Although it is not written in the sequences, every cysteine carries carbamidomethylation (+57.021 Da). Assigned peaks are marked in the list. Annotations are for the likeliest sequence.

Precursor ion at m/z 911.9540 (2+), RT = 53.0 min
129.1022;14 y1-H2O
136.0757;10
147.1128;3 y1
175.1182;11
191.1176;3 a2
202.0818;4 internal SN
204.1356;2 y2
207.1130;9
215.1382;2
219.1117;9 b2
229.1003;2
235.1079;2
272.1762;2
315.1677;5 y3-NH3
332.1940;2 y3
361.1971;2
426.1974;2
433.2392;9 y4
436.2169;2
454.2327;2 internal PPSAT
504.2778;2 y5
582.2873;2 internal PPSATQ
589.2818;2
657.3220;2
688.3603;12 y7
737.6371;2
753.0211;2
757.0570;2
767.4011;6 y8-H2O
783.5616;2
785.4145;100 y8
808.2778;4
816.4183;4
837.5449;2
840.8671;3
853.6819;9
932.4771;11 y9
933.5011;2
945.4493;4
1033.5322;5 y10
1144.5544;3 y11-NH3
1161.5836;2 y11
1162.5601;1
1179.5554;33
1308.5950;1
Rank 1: FAESNLQTFPPSATQGK (99%)
Mods: none | Formula: C81H123N21O27 | Theoretical neutral mass: 1821.8897 Da | Precursor error: +2.0 ppm | Share of listed intensity explained: 62% | Backbone bonds with an ion: 11 of 16 | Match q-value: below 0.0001 | Residues whose order the peaks leave open: F1-A2, E3-L6, P11-S12

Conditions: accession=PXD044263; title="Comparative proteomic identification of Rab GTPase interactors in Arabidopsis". Species sampled: Arabidopsis thaliana. Recorded for this sample: strain: Col-0; material: roots; treatment: naphthyl acetic acid; dose: 5 µM; time: 3 days after treatment (17 days growth); medium: 0.3x Murashige and Skoog, 1% sucrose, liquid; extract: anti-GFP co-immunoprecipitation of crosslinked microsomes. The sample was digested using trypsin. Spectrometer: Q Exactive.